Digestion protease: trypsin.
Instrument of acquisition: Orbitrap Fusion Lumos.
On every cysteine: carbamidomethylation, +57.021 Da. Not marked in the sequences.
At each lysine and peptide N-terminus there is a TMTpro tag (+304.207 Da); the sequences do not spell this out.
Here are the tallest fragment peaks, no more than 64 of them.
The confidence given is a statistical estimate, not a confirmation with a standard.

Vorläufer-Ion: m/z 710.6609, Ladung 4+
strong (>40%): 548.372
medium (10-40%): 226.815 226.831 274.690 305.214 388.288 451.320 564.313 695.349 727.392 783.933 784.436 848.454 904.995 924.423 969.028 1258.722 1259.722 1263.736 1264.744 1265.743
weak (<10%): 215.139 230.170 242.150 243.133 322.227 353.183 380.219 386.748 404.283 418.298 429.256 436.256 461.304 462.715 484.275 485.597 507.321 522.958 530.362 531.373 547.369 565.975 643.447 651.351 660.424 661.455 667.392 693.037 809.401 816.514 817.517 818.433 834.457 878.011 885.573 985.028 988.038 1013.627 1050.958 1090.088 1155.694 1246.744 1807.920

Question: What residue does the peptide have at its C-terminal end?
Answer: Residue: lysine (K).

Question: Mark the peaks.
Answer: 451.320 (y1), 548.372 (y2), 274.690 (y2++), 661.455 (y3), 436.256 (b1), 564.313 (b3), 695.349 (b4), 809.401 (b5), 924.423 (b6), 727.392 (b8++), 783.933 (b9++), 848.454 (b10++), 904.995 (b11++), 969.028 (b12++), 1090.088 (b14++), 530.362 (y2-H2O), 643.447 (y3-H2O), 386.748 (y4-H2O++), 885.573 (y5-H2O), 1013.627 (y6-H2O), 507.321 (y6-H2O++), 215.139 (internal LE-CO), 242.150 (internal LQ), 243.133 (internal LE), 484.275 (internal LELQ), 305.214 (intact tag), 784.436 (b9++ iso1)

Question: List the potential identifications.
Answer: MGAMNDPKLELQIELPK
Chance of being right: 99%

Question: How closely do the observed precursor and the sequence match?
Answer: theoretical_mz=710.6615; error=-0.8 ppm.

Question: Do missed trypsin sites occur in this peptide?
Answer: 1, C-terminal to K8.